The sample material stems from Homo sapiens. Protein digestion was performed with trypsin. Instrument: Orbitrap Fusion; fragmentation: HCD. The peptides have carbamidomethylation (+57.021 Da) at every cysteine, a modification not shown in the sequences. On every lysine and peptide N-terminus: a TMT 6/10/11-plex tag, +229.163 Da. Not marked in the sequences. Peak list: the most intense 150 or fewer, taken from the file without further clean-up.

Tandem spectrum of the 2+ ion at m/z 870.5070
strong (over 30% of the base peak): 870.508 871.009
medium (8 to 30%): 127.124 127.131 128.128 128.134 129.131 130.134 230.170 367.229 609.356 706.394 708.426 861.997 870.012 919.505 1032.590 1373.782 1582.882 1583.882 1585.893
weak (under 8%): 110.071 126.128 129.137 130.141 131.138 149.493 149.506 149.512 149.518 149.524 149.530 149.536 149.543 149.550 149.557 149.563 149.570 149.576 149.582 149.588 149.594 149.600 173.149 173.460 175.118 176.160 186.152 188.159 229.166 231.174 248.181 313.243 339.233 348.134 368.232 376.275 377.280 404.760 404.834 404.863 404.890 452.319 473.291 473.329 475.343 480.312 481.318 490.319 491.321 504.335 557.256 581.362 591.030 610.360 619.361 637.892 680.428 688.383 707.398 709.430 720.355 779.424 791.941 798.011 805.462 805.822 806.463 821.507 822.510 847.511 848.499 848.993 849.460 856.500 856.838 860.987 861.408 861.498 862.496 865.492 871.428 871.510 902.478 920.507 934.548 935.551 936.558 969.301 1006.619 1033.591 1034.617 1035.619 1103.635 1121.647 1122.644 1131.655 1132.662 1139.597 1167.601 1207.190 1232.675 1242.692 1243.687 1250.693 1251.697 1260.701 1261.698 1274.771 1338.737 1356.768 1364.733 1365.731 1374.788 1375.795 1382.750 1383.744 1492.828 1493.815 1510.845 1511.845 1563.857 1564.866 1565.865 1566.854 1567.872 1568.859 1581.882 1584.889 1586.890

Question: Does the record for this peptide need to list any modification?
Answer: No reportable modification.

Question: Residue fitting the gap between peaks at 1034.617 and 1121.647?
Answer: The spacing comes out at 87.030. That corresponds to serine (S), residue mass 87.032.

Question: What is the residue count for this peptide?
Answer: Length: 11 residues.

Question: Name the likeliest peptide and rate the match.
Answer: HLEVLNVSENK
Chance of being right: 99%

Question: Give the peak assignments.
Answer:
* 376.28 = y1
* 490.32 = y2
* 619.36 = y3
* 706.39 = y4
* 805.46 = y5
* 919.51 = y6
* 1032.59 = y7
* 1131.66 = y8
* 1260.70 = y9
* 1373.78 = y10
* 367.23 = b1
* 480.31 = b2
* 609.36 = b3
* 708.43 = b4
* 821.51 = b5
* 935.55 = b6
* 1034.62 = b7
* 1121.65 = b8
* 1250.69 = b9
* 1364.73 = b10
* 473.29 = y2-NH3
* 688.38 = y4-H2O
* 902.48 = y6-NH3
* 1242.69 = y9-H2O
* 1356.77 = y10-NH3
* 1103.64 = b8-H2O
* 1232.68 = b9-H2O
* 339.23 = a1
* 452.32 = a2
* 581.36 = a3
* 680.43 = a4
* 1006.62 = a7
* 861.50 = p-H2O^2
* 862.00 = p-NH3^2
* 870.51 = p^2
* 110.07 = immonium H
* 230.17 = tag ion
* 126.13 = reporter
* 127.12 = reporter
* 127.13 = reporter
* 128.13 = reporter
* 128.13 = reporter
* 129.13 = reporter
* 129.14 = reporter
* 130.13 = reporter
* 130.14 = reporter
* 131.14 = reporter
* 231.17 = tag ion M+1
* 368.23 = b1 M+1
* 377.28 = y1 M+1
* 481.32 = b2 M+1
* 491.32 = y2 M+1
* 610.36 = b3 M+1
* 707.40 = y4 M+1
* 709.43 = b4 M+1
* 806.46 = y5 M+1
* 822.51 = b5 M+1
* 862.50 = p-NH3^2 M+1
* 871.01 = p^2 M+1
* 871.51 = p^2 M+2
* 920.51 = y6 M+1
* 936.56 = b6 M+1
* 1033.59 = y7 M+1
* 1035.62 = b7 M+1
* 1122.64 = b8 M+1
* 1132.66 = y8 M+1
* 1251.70 = b9 M+1
* 1261.70 = y9 M+1
* 1365.73 = b10 M+1
* 1374.79 = y10 M+1
* 1375.80 = y10 M+2

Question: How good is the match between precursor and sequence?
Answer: We calculate m/z 870.5064, so the error is +0.6 ppm.

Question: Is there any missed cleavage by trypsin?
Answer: No.

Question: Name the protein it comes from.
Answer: Tubulin-specific chaperone E (TBCE, Q15813), residues 180 to 190.

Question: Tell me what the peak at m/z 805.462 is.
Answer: The identity of the m/z 805.462 peak is y5: the last 5 residues (VSENK), charge 1+.